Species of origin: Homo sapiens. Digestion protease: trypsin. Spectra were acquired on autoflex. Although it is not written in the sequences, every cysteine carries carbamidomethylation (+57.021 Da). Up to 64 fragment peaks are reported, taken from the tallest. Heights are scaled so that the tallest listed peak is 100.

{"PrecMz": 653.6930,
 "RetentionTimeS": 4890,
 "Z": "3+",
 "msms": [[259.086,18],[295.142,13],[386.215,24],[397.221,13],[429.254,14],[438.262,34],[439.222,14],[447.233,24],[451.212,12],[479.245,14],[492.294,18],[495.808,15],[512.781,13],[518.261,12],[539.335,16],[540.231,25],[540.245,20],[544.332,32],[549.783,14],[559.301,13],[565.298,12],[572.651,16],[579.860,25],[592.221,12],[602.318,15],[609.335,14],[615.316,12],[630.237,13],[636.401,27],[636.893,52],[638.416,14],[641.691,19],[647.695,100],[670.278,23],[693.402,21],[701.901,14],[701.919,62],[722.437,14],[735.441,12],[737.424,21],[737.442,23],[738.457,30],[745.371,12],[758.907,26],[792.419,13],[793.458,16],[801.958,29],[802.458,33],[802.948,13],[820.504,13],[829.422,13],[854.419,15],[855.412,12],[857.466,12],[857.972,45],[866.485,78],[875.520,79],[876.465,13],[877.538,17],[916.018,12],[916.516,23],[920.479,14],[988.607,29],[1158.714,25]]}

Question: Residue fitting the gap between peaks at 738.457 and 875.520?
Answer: The spacing of 137.063 matches histidine (H), whose residue mass is 137.059.

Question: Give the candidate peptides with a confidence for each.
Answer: QVEEAMLAVLHTVLLHR
Match confidence: confident

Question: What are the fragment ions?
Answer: 429.25 = y(7)-H2O++ | 438.26 = y(7)++ | 540.23 = b(5)-NH3 | 544.33 = y(9)++ | 579.86 = y(10)++ | 602.32 = b(11)-H2O++ | 636.40 = y(11)++ | 647.70 = precursor-H2O+++ | 670.28 = b(6)-H2O | 693.40 = y(12)-NH3++ | 701.92 = y(12)++ | 737.44 = y(13)++ | 738.46 = y(6) | 758.91 = b(14)-H2O++ | 793.46 = y(14)-NH3++ | 801.96 = y(14)++ | 802.46 = y(14)++ isotope | 854.42 = b(8)-H2O | 857.47 = y(15)-H2O++ | 857.97 = y(15)-NH3++ | 866.49 = y(15)++ | 875.52 = y(7) | 916.02 = y(16)++ | 916.52 = y(16)++ isotope | 988.61 = y(8) | 1158.71 = y(10)

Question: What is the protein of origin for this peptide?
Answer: Autophagy-related protein 101 (ATG101, Q9BSB4), residues 16 to 32.

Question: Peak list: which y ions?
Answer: y6, y7, y8, y9, y10, y11, y12, y13, y14, y15 and y16.

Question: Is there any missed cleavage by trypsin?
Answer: None were missed.

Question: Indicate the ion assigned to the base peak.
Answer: Peak m/z 647.695 -> precursor-H2O+++: the whole peptide after loss of water.